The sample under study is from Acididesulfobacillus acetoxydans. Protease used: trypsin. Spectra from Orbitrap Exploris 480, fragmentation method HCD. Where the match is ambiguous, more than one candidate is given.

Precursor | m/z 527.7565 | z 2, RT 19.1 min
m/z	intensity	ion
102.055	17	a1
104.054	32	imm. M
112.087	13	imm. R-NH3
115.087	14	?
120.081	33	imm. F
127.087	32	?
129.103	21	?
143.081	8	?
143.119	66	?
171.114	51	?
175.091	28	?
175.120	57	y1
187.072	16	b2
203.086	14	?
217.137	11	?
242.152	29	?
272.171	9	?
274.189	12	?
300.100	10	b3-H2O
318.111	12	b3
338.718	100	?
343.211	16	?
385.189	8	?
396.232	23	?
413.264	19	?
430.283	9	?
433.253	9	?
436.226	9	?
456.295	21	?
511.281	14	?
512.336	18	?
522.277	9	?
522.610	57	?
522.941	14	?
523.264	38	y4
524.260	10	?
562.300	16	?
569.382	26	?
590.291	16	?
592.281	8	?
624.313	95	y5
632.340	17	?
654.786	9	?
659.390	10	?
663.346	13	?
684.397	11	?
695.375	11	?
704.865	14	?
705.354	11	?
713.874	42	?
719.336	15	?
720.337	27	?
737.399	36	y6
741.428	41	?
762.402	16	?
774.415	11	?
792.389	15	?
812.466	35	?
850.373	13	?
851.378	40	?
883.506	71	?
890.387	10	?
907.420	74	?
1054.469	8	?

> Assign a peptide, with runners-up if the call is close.
  EGMITSFNR, 0.99
Apparently also in the isolation window: AVAAGDILAPR (2+), giving b2 171.114, b3 242.152, y2 272.171, y3 343.211, y4 456.295, y5 569.382, y7 741.428, y8 812.466, y9 883.506